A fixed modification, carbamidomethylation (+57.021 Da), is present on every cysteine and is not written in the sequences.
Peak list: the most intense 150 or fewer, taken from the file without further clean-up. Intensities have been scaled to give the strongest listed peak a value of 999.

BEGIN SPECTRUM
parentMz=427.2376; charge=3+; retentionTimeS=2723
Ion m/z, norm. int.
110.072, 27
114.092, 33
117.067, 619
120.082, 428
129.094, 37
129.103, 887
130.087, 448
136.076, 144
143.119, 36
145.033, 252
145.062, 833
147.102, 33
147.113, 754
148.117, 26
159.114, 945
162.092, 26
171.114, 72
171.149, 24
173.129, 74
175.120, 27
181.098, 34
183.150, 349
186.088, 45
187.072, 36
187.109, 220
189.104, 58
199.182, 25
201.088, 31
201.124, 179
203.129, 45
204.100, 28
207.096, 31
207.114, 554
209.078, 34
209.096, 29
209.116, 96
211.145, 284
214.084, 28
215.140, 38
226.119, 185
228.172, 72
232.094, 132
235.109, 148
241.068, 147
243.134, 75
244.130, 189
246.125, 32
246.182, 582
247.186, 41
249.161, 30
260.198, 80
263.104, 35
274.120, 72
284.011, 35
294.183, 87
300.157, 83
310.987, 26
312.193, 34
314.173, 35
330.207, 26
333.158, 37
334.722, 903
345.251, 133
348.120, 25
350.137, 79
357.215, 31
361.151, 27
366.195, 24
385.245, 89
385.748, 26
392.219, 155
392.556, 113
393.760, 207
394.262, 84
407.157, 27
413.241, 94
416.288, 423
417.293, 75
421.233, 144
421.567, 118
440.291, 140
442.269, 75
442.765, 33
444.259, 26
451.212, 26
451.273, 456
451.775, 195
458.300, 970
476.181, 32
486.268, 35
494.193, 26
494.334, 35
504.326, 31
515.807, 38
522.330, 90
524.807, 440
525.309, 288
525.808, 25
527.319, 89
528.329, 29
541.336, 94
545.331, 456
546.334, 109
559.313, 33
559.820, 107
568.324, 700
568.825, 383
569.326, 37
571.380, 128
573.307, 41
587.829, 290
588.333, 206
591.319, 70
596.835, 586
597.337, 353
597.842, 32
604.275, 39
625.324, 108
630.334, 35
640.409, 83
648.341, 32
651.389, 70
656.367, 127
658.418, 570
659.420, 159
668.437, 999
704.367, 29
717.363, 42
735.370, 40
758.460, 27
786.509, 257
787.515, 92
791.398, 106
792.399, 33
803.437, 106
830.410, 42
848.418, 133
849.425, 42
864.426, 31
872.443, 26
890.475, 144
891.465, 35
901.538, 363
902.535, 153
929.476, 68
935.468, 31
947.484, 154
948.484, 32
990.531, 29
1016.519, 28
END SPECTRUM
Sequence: SGSFDKLEAVVK
Confidence in the match: 0.99
Mods: none
Monoisotopic mass: 1278.6820 Da
Protein: Replication factor C subunit 4 (RFC4, P35249)
Order not fixed by the main ion series: none
Fragment assignments:
117.067 → a2+
120.082 → Imm-F
129.103 → y1-H2O+
130.087 → y1-NH3+
143.119 → int(AV-CO)
145.062 → b2+
147.113 → y1+
148.117 → y1+ M+1
171.114 → int(AV)
173.129 → y3++
201.088 → int(EA)
204.100 → a3+
207.114 → int(SF-CO)
214.084 → b3-H2O+
215.140 → int(LE-CO)
228.172 → y2-H2O+
232.094 → b3+
235.109 → int(SF)
243.134 → int(LE)
244.130 → int(DK)
246.182 → y2+
247.186 → y2+ M+1
263.104 → int(FD)
300.157 → int(EAV)
314.173 → int(LEA)
345.251 → y3+
350.137 → int(SFD)
357.215 → int(DKL)
361.151 → b4-H2O+
385.245 → y7-NH3++
385.748 → y7-NH3++ M+1
393.760 → y7++
394.262 → y7++ M+1
407.157 → int(GSFD)
413.241 → int(LEAV)
416.288 → y4+
417.293 → y4+ M+1
421.233 → precursor-H2O+++
421.567 → precursor-H2O+++ M+1
442.269 → y8-H2O++
442.765 → y8-NH3++
451.273 → y8++
451.775 → y8++ M+1
476.181 → b5-H2O+
494.193 → b5+
515.807 → y9-H2O++
524.807 → y9++
525.309 → y9++ M+1
525.808 → y9++ M+2
527.319 → y5-H2O+
545.331 → y5+
546.334 → y5+ M+1
559.313 → y10-H2O++
568.324 → y10++
568.825 → y10++ M+1
569.326 → y10++ M+2
587.829 → y11-H2O++
588.333 → y11-H2O++ M+1
596.835 → y11++
597.337 → y11++ M+1
597.842 → y11++ M+2
604.275 → b6-H2O+
640.409 → y6-H2O+
658.418 → y6+
659.420 → y6+ M+1
717.363 → b7-H2O+
735.370 → b7+
786.509 → y7+
787.515 → y7+ M+1
901.538 → y8+
902.535 → y8+ M+1

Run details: This one is from Homo sapiens. Acquired with HCD fragmentation.